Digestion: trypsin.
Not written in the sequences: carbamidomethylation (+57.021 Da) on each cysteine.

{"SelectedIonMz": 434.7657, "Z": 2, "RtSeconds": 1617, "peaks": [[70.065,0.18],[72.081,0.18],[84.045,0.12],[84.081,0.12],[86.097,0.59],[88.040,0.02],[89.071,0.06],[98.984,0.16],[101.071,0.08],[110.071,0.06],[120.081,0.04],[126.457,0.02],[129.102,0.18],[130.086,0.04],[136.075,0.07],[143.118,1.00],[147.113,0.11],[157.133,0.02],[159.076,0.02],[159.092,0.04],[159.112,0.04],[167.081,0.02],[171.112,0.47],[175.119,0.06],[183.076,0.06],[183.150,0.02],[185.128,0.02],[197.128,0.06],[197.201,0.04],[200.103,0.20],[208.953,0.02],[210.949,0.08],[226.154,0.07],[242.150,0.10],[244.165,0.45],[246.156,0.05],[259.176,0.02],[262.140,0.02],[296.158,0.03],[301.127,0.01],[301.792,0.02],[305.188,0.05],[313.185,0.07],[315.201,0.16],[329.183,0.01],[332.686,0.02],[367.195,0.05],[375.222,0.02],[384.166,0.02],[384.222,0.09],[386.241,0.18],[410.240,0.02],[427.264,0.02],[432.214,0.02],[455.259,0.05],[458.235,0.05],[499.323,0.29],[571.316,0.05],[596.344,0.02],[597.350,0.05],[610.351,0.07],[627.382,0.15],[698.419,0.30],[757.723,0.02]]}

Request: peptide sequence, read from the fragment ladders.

Precursor at m/z 434.7657 and 2+, hence neutral mass 867.517 Da.

y series, C-terminal residue first, counted from water plus a proton (19.018):
y1 147.113: +128.095 = K
y2 244.165: +97.052 = P
y3 315.201: +71.036 = A
y4 386.241: +71.040 = A
y5 499.323: +113.082 = L/I
y6 627.382: +128.059 = Q
y7 698.419: +71.037 = A
Remaining mass between the last y ion and MH+: 170.11 = a gap, perhaps A + V, or G + L/I

Stepping through the b ions from the N-terminus, beginning from a proton (1.007):
b2 171.112: +170.105 = a gap, perhaps A + V, or G + L/I
b3 242.150: +71.038 = A

That gives <170.105>AQLAAPK; these steps do not settle the rest. Mass does not tell L from I, so L stands for either.

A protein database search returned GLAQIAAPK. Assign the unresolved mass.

The gap of 170.105 is GL, calculated 170.106.
Whole peptide: calculated 867.518 Da, measured 867.517.

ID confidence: 99%
What each peak is:
- immonium P, 70.065
- immonium Q-NH3, 84.045
- immonium K-NH3, 84.081
- immonium L/I, 86.097
- immonium Q, 101.071
- y1-H2O, 129.102
- y1-NH3, 130.086
- a2, 143.118
- y1, 147.113
- internal LA-CO, 157.133
- b2, 171.112
- internal LA, 185.128
- internal AQ, 200.103
- y2-H2O, 226.154
- b3, 242.150
- y2, 244.165
- internal LAQ, 313.185
- y3, 315.201
- internal AQIA, 384.222
- y4, 386.241
- y5, 499.323
- y6-NH3, 610.351
- y6, 627.382
- y7, 698.419